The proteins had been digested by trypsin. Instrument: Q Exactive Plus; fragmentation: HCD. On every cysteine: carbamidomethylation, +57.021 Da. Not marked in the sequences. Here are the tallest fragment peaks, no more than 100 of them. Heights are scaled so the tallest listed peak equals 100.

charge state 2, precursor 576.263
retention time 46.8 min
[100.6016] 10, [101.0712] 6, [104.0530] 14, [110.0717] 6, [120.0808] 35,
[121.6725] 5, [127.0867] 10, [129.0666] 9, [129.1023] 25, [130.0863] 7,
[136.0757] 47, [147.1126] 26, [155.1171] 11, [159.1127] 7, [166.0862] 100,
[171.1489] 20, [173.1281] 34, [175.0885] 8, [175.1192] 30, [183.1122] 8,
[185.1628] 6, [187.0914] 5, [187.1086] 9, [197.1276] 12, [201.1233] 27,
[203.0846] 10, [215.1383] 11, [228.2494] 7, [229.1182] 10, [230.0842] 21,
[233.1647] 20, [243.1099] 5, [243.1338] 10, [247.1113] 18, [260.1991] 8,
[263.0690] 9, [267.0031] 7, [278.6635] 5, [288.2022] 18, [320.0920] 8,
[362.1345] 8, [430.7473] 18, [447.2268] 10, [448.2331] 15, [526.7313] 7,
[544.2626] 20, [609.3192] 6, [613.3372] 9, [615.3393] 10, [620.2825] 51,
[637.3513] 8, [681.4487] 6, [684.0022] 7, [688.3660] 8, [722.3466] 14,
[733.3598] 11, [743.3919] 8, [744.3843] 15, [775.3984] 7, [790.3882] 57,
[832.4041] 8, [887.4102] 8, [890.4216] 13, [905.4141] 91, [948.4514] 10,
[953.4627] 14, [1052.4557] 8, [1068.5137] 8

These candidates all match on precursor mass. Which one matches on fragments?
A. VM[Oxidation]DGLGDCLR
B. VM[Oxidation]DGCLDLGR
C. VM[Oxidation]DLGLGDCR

Candidate A, VM[Oxidation]DGLGDCLR. The matched b and y ions number 11 for A, 8 for B and 8 for C.

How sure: firm
What each peak is:
175.1192	y1
288.2022	y2
448.2331	y3
620.2825	y5
733.3598	y6
790.3882	y7
905.4141	y8
1052.4557	y9
526.7313	y9(2+)
247.1113	b2
362.1345	b3
887.4102	y8-18
183.1122	b2-64
544.2626	precursor-64(2+)
320.0920	int M[Oxidation]DG
104.0530	immonium M